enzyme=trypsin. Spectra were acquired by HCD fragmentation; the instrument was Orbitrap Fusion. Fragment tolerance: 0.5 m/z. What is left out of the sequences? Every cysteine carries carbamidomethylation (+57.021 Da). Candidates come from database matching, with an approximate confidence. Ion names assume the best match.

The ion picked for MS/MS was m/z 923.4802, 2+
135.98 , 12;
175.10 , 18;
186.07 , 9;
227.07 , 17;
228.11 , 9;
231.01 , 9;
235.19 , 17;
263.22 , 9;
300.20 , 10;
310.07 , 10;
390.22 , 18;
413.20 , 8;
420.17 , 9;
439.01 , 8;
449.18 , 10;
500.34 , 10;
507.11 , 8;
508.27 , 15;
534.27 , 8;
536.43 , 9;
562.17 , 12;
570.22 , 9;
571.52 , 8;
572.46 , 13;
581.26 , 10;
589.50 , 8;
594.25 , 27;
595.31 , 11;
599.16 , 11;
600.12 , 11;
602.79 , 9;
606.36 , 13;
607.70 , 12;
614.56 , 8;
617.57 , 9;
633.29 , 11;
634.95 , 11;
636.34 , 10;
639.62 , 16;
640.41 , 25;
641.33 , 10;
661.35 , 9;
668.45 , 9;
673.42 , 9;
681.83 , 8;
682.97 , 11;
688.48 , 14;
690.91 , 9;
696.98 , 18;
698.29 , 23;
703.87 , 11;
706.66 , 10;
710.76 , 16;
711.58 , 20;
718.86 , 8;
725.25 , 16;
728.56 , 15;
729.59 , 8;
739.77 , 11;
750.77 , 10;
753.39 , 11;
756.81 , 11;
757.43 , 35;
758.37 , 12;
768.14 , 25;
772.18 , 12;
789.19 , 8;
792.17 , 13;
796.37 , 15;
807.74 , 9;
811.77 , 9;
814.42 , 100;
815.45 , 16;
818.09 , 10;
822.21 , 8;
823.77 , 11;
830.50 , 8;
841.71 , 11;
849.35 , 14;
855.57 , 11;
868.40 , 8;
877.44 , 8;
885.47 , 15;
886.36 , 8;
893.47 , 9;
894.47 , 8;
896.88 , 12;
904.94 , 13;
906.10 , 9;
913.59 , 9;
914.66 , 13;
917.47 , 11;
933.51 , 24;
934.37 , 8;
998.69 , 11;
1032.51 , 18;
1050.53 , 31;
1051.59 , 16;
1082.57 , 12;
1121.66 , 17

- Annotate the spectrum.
  y(1) +R	175.10
y(4) +SGA	390.22
y(8)	814.42
y(9) +V	913.59
y(10) +H	1050.53
y(11) +A	1121.66
b(2) +YV	263.22
b(4) +AD	449.18
b(5) +L	562.17
b(6) +Y	725.25
b(7) +A	796.37
b(8) +H	933.51
b(9) +V	1032.51
a(2)	235.19
a(5)	534.27
precursor-H2O²⁺	914.66
y(8) iso1	815.45
b(8) iso1	934.37
y(10) iso1	1051.59

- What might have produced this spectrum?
  YVADLYAHVPVLDSGAR
Certainty: secure

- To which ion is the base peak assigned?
  The m/z 814.42 peak is y(8), meaning the last 8 residues (PVLDSGAR), charge 1+.

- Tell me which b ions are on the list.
  b2, b4, b5, b6, b7, b8 and b9.

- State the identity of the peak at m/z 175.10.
  Assignment for m/z 175.10: y(1), i.e. the last residue (R), charge 1+.

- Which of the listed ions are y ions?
  y1, y4, y8, y9, y10 and y11.